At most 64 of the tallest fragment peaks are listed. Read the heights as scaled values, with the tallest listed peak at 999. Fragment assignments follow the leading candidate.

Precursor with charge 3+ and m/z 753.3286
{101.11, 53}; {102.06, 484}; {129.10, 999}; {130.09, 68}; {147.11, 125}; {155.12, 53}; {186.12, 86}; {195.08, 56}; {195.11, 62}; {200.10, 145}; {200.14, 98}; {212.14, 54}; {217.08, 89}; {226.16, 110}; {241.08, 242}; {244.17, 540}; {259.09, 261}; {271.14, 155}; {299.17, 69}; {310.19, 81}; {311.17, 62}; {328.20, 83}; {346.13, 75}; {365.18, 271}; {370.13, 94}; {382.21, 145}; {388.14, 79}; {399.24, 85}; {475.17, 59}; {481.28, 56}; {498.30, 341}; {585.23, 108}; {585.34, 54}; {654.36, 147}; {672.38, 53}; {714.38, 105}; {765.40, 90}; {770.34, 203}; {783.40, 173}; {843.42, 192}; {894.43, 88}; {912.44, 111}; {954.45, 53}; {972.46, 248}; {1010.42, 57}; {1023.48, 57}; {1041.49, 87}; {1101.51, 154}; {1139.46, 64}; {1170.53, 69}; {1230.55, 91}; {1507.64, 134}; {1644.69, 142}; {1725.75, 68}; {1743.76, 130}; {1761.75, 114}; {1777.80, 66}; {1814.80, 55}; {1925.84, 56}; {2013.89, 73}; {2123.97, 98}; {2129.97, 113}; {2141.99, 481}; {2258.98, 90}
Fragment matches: 101.11: a1 | 102.06: imm. E | 129.10: y1-H2O | 130.09: y1-NH3 | 147.11: y1 | 200.14: b2 | 226.16: y2-H2O | 244.17: y2 | 271.14: int AQA | 299.17: int QAV | 310.19: b3-H2O | 311.17: b3-NH3 | 328.20: b3 | 346.13: int SEE | 370.13: int EEE-H2O | 382.21: b4-NH3 | 388.14: int EEE | 399.24: b4 | 475.17: int SEEE | 481.28: b5-NH3 | 498.30: b5 | 585.23: y5 | 585.34: b6 | 672.38: y7-H3PO4 | 714.38: b7 | 770.34: y7 | 843.42: b8 | 954.45: b9-H2O | 972.46: b9 | 1010.42: y9-H2O | 1101.51: b10 | 1139.46: y10-H2O | 1230.55: b11 | 1743.76: b16-NH3 | 2013.89: b19-H3PO4
Putative peptide: KAQAVSEEEEEEEGKSSS[Phospho]PK
P(correct): 55%
Alternative assignments: KAQAVSEEEEEEEGKS[Phospho]SSPK - 25%; KAQAVSEEEEEEEGKSS[Phospho]SPK - 15%
The doubt is over which residue is modified.
Protein's organism: Homo sapiens

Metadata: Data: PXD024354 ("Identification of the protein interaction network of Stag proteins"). Derived from Homo sapiens. Sample details: strain: HCT116 RAD21-mAID-mClover OsTIR1; material: chromatin-bound protein immunoprecipitate. Digestion was done with trypsin. The instrument in this experiment was Q Exactive. Fragment peaks have been charge-reduced to 1+ wherever their charge could be determined.